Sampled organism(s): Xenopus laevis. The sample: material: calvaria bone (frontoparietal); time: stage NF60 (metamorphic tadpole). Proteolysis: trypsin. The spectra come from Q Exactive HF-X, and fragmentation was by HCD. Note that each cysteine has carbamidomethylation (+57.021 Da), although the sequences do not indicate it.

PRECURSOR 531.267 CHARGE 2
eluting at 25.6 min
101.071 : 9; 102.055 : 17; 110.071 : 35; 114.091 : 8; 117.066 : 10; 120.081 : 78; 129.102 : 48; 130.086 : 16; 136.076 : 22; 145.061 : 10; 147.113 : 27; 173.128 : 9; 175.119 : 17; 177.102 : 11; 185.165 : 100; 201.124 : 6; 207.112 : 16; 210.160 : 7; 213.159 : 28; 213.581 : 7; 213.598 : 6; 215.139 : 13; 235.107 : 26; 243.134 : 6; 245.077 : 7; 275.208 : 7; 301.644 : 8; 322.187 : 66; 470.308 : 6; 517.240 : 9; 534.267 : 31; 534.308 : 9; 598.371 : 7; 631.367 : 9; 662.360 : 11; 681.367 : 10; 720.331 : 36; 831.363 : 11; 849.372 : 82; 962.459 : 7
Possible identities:
1) VIEGEPDFR: very strong
Modifications: none | Chemical formula: C47H72N12O16 | Calculated monoisotopic mass: 1060.5189 Da | Intensity explained: 59% | Cleavages seen: 6 of 8
Marked peaks: 102.06 E immonium | 120.08 F immonium | 175.12 y1 | 185.17 a2 | 213.16 b2 | 215.14 int(IE-CO) | 243.13 int(IE) | 322.19 y2 | 517.24 y4-NH3 | 534.27 y4 | 720.33 y6 | 831.36 y7-H2O | 849.37 y7 | 962.46 y8